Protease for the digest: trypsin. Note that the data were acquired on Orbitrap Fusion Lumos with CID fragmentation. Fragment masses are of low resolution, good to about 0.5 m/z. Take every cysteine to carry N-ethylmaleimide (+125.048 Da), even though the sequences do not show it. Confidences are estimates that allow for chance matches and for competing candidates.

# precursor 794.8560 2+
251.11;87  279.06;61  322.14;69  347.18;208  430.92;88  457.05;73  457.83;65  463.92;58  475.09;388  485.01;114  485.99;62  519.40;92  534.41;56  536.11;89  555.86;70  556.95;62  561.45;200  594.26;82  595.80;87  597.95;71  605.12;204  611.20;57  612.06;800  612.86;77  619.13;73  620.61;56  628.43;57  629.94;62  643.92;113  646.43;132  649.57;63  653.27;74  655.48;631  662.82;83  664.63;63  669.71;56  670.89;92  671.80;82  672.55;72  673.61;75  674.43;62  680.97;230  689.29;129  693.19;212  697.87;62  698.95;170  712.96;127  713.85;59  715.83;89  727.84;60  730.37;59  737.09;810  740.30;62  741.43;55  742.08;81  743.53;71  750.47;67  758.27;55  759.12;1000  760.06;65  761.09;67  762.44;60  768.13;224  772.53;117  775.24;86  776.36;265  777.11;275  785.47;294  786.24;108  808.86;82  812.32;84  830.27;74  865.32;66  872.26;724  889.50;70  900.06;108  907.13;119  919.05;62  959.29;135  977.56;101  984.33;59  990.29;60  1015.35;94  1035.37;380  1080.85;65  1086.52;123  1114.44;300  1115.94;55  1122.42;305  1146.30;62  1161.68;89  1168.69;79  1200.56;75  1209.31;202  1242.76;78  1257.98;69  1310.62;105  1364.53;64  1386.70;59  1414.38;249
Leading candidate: DYTSSYIFHQGDR, 99%
Calculated monoisotopic mass: 1587.6954 Da
Share of listed intensity explained: 49%
Cleavages seen: 11 of 12
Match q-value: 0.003
Measured neutral mass: 1587.697 Da
Order taken from the database: G11-D12
Matched peaks:
mz,ion
347.18,y(3)
475.09,y(4)
612.06,y(5)
759.12,y(6)
872.26,y(7)
1035.37,y(8)
1122.42,y(9)
1209.31,y(10)
605.12,y(10)^2+
1310.62,y(11)
655.48,y(11)^2+
737.09,y(12)^2+
279.06,b(2)
830.27,b(7)
1114.44,b(9)
1414.38,b(12)
457.05,y(4)-18
536.11,b(5)-18
812.32,b(7)-18
959.29,b(8)-18
251.11,a(2)
760.06,y(6) M+1